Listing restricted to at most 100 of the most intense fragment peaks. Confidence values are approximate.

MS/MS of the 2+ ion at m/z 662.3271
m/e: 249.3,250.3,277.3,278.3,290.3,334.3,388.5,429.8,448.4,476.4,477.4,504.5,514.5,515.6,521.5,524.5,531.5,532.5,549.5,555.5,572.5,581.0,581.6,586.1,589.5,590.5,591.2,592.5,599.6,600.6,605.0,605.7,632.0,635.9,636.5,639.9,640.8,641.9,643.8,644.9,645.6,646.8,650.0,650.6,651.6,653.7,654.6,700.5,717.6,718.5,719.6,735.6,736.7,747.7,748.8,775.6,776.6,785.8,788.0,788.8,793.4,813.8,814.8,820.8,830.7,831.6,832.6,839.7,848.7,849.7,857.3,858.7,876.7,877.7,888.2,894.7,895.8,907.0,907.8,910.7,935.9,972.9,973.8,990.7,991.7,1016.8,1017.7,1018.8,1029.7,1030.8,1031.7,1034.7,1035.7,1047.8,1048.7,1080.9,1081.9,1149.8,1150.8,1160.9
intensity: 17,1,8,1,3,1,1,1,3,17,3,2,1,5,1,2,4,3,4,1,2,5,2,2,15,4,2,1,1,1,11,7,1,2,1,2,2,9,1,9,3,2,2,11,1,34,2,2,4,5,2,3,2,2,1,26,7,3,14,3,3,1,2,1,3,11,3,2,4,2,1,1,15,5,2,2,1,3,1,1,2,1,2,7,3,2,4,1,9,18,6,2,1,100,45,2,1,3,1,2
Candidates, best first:
1. YIGNTWLWDR (firm, 99%)
Molecular formula: C63H86N16O16 | Calculated monoisotopic mass: 1322.6408 Da | Precursor mass error: -0.8 ppm | Cleavages seen: 9 of 9 | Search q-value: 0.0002 | Measured neutral mass: 1322.640 Da
Fragment matches: a2 at 249.3, b2 at 277.3, y2 at 290.3, b4 at 448.4, y3 at 476.4, y3 iso1 at 477.4, b5-H2O at 531.5, b5 at 549.5, y9²⁺ at 581.0, y4 at 589.5, y4 iso1 at 590.5, prec-H2O²⁺ at 653.7, b6-H2O at 717.6, b6-NH3 at 718.5, b6-NH3 iso1 at 719.6, b6 at 735.6, b6 iso1 at 736.7, y5 at 775.6, y5 iso1 at 776.6, b7-H2O at 830.7, b7-NH3 at 831.6, b7-NH3 iso1 at 832.6, b7 at 848.7, b7 iso1 at 849.7, y6 at 876.7, y6 iso1 at 877.7, y7 at 990.7, y7 iso1 at 991.7, b8-NH3 at 1017.7, b8-NH3 iso1 at 1018.8, y8-H2O at 1029.7, y8-NH3 at 1030.8, y8-NH3 iso1 at 1031.7, b8 at 1034.7, b8 iso1 at 1035.7, y8 at 1047.8, y8 iso1 at 1048.7, b9 at 1149.8, b9 iso1 at 1150.8

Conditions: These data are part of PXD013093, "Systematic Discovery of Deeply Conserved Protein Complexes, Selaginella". The origin of the sample is Selaginella moellendorffii. Experimental condition: run type: fraction series; material: green tissue; extract: native protein extract, size exclusion chromatography; fraction: SEC fraction 23. The proteins had been digested by trypsin. Instrument used: Orbitrap Fusion Lumos. Fragments were measured at unit resolution, so match them within 0.5 m/z.